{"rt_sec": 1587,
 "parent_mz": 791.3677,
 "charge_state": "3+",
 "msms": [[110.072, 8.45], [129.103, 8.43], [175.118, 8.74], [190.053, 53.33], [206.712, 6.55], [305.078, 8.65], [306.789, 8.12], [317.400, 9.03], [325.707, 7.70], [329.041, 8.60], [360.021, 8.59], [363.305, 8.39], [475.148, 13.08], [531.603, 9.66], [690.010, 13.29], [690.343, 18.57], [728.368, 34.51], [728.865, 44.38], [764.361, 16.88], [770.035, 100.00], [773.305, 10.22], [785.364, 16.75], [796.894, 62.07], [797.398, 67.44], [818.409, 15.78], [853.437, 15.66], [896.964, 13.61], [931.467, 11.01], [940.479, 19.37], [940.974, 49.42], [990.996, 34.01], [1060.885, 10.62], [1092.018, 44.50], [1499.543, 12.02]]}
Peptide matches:
1. [+42.0106]-M[+15.9949]DSTSSLHGSSLHRPSTEQTR, 0.99
Monoisotopic mass: 2371.0823 Da; Precursor error: -0.4 ppm; Explained intensity: 78%; Protein match: Protein FAM131B (FAM131B, Q86XD5); Protein positions: 1-21; Organism: Homo sapiens; Precursor neutral mass: 2371.081 Da; Order taken from the database: G9-R14, P15-T20
Ion assignments: 110.072 -> H immonium | 175.118 -> y1 | 190.053 -> b1 | 305.078 -> b2 | 475.148 -> b4-H2O | 690.010 -> y19^3 | 690.343 -> y19^3 M+1 | 728.368 -> y13^2 | 728.865 -> y13^2 M+1 | 770.035 -> precursor-CH4SO^3 | 785.364 -> precursor-H2O^3 | 796.894 -> y14^2 | 797.398 -> y14^2 M+1 | 818.409 -> y7 | 853.437 -> y15^2 | 896.964 -> y16^2 | 931.467 -> y17-H2O^2 | 940.479 -> y17^2 | 990.996 -> y18^2 | 1092.018 -> y20^2

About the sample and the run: The sample under study is from Homo sapiens. The digestion used trypsin. For these spectra the fragmentation method was HCD.